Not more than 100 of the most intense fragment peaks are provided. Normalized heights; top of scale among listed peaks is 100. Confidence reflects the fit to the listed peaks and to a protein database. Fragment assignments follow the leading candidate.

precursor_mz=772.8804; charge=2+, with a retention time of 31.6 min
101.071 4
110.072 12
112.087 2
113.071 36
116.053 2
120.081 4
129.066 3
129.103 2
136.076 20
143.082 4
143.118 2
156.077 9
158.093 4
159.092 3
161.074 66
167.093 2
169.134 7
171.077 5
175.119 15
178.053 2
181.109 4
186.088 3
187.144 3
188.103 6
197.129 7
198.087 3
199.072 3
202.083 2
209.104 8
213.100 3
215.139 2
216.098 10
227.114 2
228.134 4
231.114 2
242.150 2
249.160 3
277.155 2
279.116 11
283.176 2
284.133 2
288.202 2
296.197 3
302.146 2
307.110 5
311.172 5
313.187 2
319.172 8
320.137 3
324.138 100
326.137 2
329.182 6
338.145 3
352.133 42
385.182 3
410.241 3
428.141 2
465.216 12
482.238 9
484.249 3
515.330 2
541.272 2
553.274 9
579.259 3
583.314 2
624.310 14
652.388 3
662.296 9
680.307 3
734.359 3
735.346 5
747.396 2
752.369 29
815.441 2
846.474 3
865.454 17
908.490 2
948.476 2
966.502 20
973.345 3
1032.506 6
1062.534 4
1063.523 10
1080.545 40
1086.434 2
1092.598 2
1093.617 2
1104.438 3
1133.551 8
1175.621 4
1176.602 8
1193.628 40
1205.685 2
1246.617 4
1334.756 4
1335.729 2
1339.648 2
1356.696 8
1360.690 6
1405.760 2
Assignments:
175.119 → y(1)+
319.172 → y(3)+
482.238 → y(4)+
553.274 → y(5)+
624.310 → y(6)+
752.369 → y(7)+
865.454 → y(8)+
966.502 → y(9)+
1080.545 → y(10)+
1193.628 → y(11)+
1356.696 → y(12)+
352.133 → b(2)+
465.216 → b(3)+
579.259 → b(4)+
680.307 → b(5)+
1063.523 → b(9)+
158.093 → y(1)-NH3+
302.146 → y(3)-NH3+
734.359 → y(7)-H2O+
735.346 → y(7)-NH3+
1062.534 → y(10)-H2O+
1175.621 → y(11)-H2O+
1176.602 → y(11)-NH3+
662.296 → b(5)-H2O+
161.074 → a(1)+
324.138 → a(2)+
143.082 → int AA
187.144 → int TI-CO
188.103 → int NT-CO
197.129 → int TI-H2O
198.087 → int NT-H2O
215.139 → int TI
216.098 → int NT
228.134 → int LN
242.150 → int IQ
249.160 → int YL-CO
277.155 → int YL
311.172 → int LNT-H2O
313.187 → int IQA
329.182 → int LNT
101.071 → imm Q
112.087 → imm R-NH3
136.076 → imm Y
Proposed sequence: [+57.0215]-MYLNTIQAAYGSR
Match probability: 75%
Runners-up: M[+57.0215]YLNTIQAAYGSR [15%]
The fragments leave the site open.
Protein match: Large ribosomal subunit protein uL15 (rplO, A0AA91DAC4); Location: 1-13; Observed mass: 1543.746 Da

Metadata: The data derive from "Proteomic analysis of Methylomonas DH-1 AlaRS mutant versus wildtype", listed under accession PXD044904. The biological source of the sample is Methylomonas sp. Proteins were subjected to digestion with trypsin. Data were collected with HCD fragmentation on Q Exactive Plus.